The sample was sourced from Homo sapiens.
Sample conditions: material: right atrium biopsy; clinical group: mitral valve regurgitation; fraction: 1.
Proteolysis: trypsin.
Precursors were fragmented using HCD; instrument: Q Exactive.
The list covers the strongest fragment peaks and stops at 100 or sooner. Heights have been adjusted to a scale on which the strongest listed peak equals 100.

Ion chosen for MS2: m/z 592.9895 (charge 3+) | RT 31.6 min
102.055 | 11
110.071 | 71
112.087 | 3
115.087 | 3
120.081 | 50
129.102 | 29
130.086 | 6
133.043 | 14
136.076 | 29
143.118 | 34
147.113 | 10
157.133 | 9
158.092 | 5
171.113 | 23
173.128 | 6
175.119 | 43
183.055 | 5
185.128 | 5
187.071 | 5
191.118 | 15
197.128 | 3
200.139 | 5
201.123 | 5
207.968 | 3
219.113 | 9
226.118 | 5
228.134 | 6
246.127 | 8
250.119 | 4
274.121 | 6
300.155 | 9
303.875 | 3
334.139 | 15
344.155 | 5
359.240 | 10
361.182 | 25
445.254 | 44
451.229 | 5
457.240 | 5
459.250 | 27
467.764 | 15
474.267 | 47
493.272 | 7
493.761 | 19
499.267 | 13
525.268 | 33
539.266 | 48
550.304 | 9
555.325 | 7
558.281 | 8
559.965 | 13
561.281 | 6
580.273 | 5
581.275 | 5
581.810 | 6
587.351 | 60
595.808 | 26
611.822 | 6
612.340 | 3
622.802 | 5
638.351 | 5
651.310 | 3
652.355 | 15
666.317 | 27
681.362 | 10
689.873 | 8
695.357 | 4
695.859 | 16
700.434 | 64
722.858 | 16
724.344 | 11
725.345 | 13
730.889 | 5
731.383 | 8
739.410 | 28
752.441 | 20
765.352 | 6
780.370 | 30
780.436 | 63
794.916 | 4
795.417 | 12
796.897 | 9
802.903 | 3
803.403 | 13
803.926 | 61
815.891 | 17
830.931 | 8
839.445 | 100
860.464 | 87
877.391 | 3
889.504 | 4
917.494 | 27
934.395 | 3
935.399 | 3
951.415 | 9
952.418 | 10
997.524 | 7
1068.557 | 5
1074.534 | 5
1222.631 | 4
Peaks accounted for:
  839.445 y15^2+
  860.464 y7
  110.071 immonium H
  700.434 y6
  780.436 b8
  803.926 y14^2+
  587.351 y5
  539.266 b10^2+
  474.267 y4
  175.119 y1
  143.118 a2
  739.410 y13^2+
  459.250 b9^2+
  917.494 b9
  595.808 b11^2+
  361.182 y3
  171.113 b2
  752.441 a8
  652.355 b12^2+
  133.043 immonium C(cam)
  559.965 y15^3+
  499.267 y8^2+
  795.417 y14-NH3^2+
  102.055 immonium E
  681.362 y12-NH3^2+
  300.155 b3
  830.931 y15-NH3^2+
  246.127 internal-C(+57.02)L-CO
  689.873 y12^2+
  493.272 y13^3+
  997.524 y8
  555.325 b5
  611.822 y11^2+
  274.121 internal-C(+57.02)L
  158.092 y1-NH3
  226.118 internal-GPA
  457.240 y4-NH3
  730.889 y13-NH3^2+
  187.071 internal-GE
  1068.557 y9
  344.155 y3-NH3
  1222.631 y11
  794.916 y14-H2O^2+
  889.504 a9
  112.087 immonium R-NH3
  612.340 b6
Hits:
1. VAEVRGPAHC(+57.02)LLLGER, probability 99%
PTMs: carbamidomethylation on C10; Chemical formula: C76H129N25O22S; Calculated monoisotopic mass: 1775.9465 Da; Share of listed intensity explained: 64%; Backbone bonds with an ion: 14 of 15; Precursor neutral mass: 1775.947 Da; Order not shown by the fragments: G14-E15